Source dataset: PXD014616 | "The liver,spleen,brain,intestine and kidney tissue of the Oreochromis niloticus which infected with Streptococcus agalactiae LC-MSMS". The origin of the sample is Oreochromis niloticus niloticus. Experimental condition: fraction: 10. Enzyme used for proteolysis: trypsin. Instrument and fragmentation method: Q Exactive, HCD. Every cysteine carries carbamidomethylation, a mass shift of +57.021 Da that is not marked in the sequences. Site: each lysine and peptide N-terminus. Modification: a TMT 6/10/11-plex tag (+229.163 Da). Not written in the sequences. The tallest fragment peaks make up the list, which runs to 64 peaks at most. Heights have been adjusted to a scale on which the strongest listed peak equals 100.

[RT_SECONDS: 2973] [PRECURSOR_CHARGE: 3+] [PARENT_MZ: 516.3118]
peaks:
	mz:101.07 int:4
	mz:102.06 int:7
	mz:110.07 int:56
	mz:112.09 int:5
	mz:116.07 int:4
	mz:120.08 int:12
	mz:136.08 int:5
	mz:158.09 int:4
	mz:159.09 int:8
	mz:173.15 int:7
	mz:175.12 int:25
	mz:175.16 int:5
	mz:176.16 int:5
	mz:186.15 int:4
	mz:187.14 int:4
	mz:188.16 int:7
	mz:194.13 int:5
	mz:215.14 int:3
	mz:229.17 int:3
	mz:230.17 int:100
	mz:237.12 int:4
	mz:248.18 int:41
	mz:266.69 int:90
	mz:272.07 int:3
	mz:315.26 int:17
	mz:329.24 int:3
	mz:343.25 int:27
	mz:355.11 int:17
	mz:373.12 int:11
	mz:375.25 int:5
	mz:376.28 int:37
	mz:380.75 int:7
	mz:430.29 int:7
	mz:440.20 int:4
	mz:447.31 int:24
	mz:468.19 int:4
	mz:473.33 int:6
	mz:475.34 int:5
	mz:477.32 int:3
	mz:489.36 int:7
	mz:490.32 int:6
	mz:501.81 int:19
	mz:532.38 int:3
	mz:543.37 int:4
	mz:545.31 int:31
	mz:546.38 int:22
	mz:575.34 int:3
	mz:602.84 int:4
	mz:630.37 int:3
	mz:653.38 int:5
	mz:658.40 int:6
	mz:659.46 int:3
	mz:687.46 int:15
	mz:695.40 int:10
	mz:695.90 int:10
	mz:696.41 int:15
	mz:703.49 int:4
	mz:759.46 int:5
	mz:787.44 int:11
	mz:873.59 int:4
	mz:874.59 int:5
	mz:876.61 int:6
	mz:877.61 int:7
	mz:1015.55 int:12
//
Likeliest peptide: ISDLEIDKR, 0.99
PTMs: only the fixed ones; Molecular formula: C62[13C]8H121N15[15N]2O21; Precursor error: +0.2 ppm; Cleavages seen: 7 of 8; Protein match: Dynamin N-terminal domain-containing protein (LOC102082057, A0A669FAL3); Taxon: Oreochromis niloticus; Precursor neutral mass: 1545.914 Da
Peak identities:
175.12 y1
532.38 y2
266.69 y2 2+
380.75 y4 2+
501.81 y6 2+
602.84 y8 2+
343.25 b1
430.29 b2
545.31 b3
658.40 b4
787.44 b5
1015.55 b7
158.09 y1-NH3
630.37 y3-NH3
315.26 a1
102.06 immonium E
112.09 immonium R-NH3
230.17 tag ion